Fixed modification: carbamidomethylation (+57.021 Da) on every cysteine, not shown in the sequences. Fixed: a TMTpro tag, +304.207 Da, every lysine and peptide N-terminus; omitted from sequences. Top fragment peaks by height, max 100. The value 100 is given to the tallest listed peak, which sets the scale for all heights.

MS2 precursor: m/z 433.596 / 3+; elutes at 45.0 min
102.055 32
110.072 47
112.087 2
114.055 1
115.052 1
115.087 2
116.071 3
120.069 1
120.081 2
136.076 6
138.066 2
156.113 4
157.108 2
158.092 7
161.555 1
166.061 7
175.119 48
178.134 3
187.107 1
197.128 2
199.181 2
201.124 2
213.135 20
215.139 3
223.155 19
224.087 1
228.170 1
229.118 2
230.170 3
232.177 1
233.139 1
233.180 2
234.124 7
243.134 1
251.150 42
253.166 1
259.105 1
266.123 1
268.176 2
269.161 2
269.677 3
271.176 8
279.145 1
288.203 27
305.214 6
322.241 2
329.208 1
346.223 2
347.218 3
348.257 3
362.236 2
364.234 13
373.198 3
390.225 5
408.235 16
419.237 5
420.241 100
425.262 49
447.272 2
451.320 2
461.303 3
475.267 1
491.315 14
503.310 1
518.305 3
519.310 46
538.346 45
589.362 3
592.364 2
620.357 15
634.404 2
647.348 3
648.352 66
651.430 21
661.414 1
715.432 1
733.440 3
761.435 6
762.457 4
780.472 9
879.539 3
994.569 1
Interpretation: DVEILHLR
Assignment confidence: 99%
Not ruled out: n/a
Molecular formula: C52[13C]7H100N14[15N]2O16
Calculated mass: 1297.7679 Da
Explained intensity: 86%
Cleavages seen: 7 of 7
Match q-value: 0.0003
From protein: Cytospin-A (SPECC1L, Q69YQ0)
Protein's organism: Homo sapiens
Observed mass: 1297.766 Da
Annotation:
- imm E, 102.055
- imm H, 110.072
- imm R-NH3, 112.087
- y1-H2O, 157.108
- y1-NH3, 158.092
- y1, 175.119
- int VE-CO, 201.124
- y3 2+, 213.135
- int EI-CO, 215.139
- int LH-CO, 223.155
- int VE, 229.118
- int EI, 243.134
- int LH, 251.150
- y4 2+, 269.677
- y2-NH3, 271.176
- y2, 288.203
- whole tag, 305.214
- int ILH, 364.234
- y3-NH3, 408.235
- b1, 420.241
- y3, 425.262
- a2, 491.315
- b2, 519.310
- y4, 538.346
- a3, 620.357
- y5-NH3, 634.404
- b3, 648.352
- y5, 651.430
- a4, 733.440
- b4, 761.435
- y6-H2O, 762.457
- y6, 780.472
- y7, 879.539

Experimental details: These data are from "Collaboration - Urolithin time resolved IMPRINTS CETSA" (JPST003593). Sample species: Homo sapiens. Recorded for this sample: strain: HEK293; material: cells; fraction: 8. enzyme=trypsin. Tandem mass spectra were obtained on Q Exactive by means of HCD fragmentation.